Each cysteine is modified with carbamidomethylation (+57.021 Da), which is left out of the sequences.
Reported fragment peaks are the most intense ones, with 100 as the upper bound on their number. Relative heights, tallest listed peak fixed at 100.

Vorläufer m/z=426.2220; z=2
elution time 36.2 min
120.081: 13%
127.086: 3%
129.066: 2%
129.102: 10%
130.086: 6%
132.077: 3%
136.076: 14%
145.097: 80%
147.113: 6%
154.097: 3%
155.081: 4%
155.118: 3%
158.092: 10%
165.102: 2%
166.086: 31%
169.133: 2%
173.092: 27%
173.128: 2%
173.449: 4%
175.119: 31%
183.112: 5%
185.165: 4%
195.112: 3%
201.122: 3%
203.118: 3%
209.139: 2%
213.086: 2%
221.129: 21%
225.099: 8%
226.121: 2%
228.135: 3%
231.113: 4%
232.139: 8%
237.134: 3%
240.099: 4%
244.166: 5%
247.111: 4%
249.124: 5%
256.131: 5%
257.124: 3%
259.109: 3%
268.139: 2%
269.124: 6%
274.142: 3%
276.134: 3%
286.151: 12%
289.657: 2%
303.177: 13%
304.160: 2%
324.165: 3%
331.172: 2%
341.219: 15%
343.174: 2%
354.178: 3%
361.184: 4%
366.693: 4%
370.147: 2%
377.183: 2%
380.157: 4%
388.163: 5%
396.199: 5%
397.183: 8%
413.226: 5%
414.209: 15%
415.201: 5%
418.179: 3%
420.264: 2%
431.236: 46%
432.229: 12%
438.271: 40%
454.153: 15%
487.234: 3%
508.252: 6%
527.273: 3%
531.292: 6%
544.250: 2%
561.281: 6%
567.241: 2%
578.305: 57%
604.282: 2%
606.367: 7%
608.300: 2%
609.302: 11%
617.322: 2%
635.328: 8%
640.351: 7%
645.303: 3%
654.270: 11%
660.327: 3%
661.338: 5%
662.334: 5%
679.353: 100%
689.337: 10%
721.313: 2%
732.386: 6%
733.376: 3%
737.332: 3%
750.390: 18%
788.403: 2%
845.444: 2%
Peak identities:
y1: 175.119
y2: 303.177
y3: 431.236
y4: 578.305
y4++: 289.657
y5: 679.353
y6: 750.390
b2: 173.092
b3: 274.142
y1-NH3: 158.092
y2-NH3: 286.151
y3-H2O: 413.226
y3-NH3: 414.209
y4-NH3: 561.281
y5-H2O: 661.338
y5-H2O++: 331.172
y6-H2O: 732.386
y6-H2O++: 366.693
b2-H2O: 155.081
b3-H2O: 256.131
a2: 145.097
internal TF-CO: 221.129
internal TF-H2O: 231.113
internal TF: 249.124
internal QQ: 257.124
internal FQ: 276.134
internal TFQ: 377.183
immonium F: 120.081
Call: TATFQQR (0.99)
Formula: C36H58N12O12 | Mass error: -0.3 ppm | Matched intensity: 56% | Backbone bonds with an ion: 6 of 6 | Protein: Polymerase delta-interacting protein 3 (POLDIP3, Q9BY77) | Residues: 47-53 | Taxon: Homo sapiens | Measured neutral mass: 850.429 Da | Residues the ladder does not order: none

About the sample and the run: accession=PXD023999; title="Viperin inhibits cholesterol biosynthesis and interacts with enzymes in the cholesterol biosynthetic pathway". The sample comes from Homo sapiens. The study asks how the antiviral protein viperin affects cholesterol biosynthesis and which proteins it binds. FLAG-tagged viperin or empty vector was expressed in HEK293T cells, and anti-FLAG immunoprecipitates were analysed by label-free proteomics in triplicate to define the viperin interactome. Recorded for this sample: strain: HEK293T; material: cells; genotype: 3x-FLAG empty vector; treatment: anti-FLAG pull-down; extract: anti-FLAG immunoprecipitation. Proteolysis: trypsin. Run on Orbitrap Fusion, fragmented with HCD.